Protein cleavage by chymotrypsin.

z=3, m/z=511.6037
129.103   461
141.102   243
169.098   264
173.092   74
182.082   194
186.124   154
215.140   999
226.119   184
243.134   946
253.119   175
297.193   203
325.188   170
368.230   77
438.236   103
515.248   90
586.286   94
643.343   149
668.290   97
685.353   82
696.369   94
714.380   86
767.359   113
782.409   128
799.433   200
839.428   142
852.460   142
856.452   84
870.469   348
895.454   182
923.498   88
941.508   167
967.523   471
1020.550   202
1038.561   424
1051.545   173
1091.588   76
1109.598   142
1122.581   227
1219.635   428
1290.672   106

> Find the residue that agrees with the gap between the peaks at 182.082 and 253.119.
Observed difference: 71.037. Matching residue: alanine (A). Residue mass: 71.037.

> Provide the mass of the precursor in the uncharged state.
The calculation (m/z − 1.00728) × 3 returns 1531.789 Da.

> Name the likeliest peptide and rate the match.
LEAPAGVKVDDGKAY
Confidence in the match: very high
Alternatives: -

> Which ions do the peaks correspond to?
  141.10 internal AP-CO
  169.10 internal AP
  182.08 y1
  186.12 internal GK
  215.14 a2
  226.12 internal PAG
  243.13 b2
  253.12 y2
  325.19 internal PAGV
  438.24 y4
  668.29 y6
  767.36 y7
  895.45 y8
  1051.55 y10
  1122.58 y11
  1219.64 y12
  1290.67 y13

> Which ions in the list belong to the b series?
b2.

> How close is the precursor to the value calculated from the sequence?
We calculate m/z 511.6034, so the error is +0.7 ppm.

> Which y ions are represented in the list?
y1, y2, y4, y6, y7, y8, y10, y11, y12 and y13.

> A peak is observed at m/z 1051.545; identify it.
m/z 1051.545 is identified as y10, representing the last 10 residues (GVKVDDGKAY), charge 1+.